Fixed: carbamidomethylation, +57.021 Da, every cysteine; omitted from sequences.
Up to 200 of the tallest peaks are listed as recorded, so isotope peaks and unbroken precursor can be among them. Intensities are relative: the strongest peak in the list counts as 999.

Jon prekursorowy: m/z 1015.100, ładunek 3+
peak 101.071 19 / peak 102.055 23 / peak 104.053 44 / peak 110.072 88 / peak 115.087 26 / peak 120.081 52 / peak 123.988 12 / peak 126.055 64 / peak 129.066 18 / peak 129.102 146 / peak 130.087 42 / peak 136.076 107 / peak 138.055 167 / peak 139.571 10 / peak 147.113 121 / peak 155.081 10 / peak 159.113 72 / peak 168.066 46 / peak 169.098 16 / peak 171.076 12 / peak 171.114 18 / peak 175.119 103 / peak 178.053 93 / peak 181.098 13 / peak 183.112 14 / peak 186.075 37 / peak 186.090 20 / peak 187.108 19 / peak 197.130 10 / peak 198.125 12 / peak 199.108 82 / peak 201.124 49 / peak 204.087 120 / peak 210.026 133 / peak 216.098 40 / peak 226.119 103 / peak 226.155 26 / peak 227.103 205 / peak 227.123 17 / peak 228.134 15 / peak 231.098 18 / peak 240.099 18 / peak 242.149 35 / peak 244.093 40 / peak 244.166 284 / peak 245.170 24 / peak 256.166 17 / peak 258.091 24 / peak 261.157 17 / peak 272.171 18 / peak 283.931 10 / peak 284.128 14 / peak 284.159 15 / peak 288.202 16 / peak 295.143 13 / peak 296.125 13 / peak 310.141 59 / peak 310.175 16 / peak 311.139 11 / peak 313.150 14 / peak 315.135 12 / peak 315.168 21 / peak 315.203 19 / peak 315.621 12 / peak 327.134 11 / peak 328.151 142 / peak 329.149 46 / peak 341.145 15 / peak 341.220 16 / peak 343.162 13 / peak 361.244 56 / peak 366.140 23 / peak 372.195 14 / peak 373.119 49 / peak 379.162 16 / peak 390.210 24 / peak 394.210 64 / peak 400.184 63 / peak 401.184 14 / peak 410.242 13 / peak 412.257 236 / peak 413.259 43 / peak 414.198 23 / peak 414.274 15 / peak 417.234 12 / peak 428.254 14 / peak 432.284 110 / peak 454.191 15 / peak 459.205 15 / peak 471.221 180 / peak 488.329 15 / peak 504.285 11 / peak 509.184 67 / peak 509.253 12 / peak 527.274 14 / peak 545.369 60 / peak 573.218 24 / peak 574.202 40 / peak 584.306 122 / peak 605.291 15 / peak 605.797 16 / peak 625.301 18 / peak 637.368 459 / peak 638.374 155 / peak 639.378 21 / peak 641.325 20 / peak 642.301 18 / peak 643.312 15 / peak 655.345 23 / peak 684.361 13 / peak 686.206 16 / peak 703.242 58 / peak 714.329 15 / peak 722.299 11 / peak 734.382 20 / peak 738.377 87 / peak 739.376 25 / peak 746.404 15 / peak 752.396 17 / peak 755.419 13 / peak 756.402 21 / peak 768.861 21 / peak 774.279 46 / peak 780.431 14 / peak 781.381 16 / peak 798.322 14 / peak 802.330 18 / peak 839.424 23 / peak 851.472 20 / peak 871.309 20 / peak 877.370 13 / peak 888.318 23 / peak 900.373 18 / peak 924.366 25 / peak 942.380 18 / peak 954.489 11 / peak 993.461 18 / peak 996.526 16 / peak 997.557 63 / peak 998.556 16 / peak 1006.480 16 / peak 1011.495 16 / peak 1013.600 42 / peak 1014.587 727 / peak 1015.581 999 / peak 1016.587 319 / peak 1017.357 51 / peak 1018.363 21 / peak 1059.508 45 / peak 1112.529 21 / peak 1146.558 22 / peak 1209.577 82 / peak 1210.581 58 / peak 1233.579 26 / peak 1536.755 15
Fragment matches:
y1 +K: 147.113
y2 +P: 244.166
y3 +A: 315.203
y4 +P: 412.257
y6 +PQ: 637.368
y7 +D: 752.396
y8 +S: 839.424
y11 +TGD: 1112.529
y12 +P: 1209.577
y12++: 605.291
y15++ +PET: 768.861
y1-H2O: 129.102
y1-NH3: 130.087
y2-H2O: 226.155
y7-H2O: 734.382
y10-H2O: 993.461
a1: 102.055
a2: 201.124
PET-H2O internal: 310.141
PET internal: 328.151
DPQ internal: 341.145
PCD internal: 373.119
PQPA internal: 394.210
PTGDSD internal: 573.218
immonium Q: 101.071
immonium M: 104.053
y2 iso1: 245.170
y4 iso1: 413.259
y12++ iso1: 605.797
y6 iso1: 638.374
y6 iso2: 639.378
y12 iso1: 1210.581
Possible identities:
1) [Acetyl]-SVPCDSNEANEMMPETPTGDSDPQPAPK, probability 90%
Modified residues: acetylation on the N-terminus; Precursor neutral mass: 3042.278 Da

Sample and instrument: Organism: Homo sapiens. Sample conditions: material: ejaculated spermatozoa. The peptides come from proteins digested with trypsin. The fragments were produced by HCD.